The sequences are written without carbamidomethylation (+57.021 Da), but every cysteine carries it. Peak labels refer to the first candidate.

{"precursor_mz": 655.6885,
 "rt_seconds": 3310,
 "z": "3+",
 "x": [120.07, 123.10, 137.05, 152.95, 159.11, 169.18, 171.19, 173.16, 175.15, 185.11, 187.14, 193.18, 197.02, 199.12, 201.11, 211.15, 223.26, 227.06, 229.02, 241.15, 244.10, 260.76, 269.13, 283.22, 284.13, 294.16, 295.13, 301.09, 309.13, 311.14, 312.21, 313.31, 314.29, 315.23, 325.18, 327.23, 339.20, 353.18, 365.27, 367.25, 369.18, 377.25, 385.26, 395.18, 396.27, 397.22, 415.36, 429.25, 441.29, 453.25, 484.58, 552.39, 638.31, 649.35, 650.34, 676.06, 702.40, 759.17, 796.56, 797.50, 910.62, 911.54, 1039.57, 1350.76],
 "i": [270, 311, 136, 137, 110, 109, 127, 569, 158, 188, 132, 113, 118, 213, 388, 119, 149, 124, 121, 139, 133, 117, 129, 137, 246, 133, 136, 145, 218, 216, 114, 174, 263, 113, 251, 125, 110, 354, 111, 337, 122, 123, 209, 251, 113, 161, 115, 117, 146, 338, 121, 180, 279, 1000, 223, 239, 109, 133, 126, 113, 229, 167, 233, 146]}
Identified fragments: imm F at 120.07, a2 at 173.16, y1 at 175.15, b2 at 201.11, b3 at 314.29, y5++ at 325.18, b4-H2O at 367.25, b4 at 385.26, y4 at 552.39, y5 at 649.35, y5 M+1 at 650.34, y11++ at 676.06, y6 at 796.56, y7 at 910.62, y7 M+1 at 911.54, y8 at 1039.57, y11 at 1350.76
Interpretation: SLLAVMPTLENFPYTIR
Conf.: near certain, 99%
Chemical formula: C91H145N21O25S
Calculated monoisotopic mass: 1964.0441 Da
Mass error: -0.2 ppm
Explained intensity: 41%
Cleavages seen: 10 of 16
Protein: Polyribonucleotide nucleotidyltransferase (pnp, P57454)
Location: 410-426
Order not shown by the fragments: S1-L2, V5-M6, P7-L9, Y14-I16

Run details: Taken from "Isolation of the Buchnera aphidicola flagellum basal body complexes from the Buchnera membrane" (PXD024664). Species: Buchnera aphidicola str. APS (Acyrthosiphon pisum). Buchnera cells isolated from pea aphids, lysed (lysozyme, EDTA, Triton, DNase), pH 10, 5000g spins, 30,000g pellet in TET buffer; SDS-PAGE bands excised; C18 nanoLC-MS/MS on Orbitrap Fusion, HCD; SEQUEST/Proteome Discoverer. Experimental condition: strain: APS (symbiont of Acyrthosiphon pisum); material: Buchnera cells isolated from pea aphids; host: Acyrthosiphon pisum line LSR1, 4th instar. Cleavage enzyme: trypsin. Mass spectrometer used: Orbitrap Fusion. Expect fragment mass errors of up to 0.5 m/z.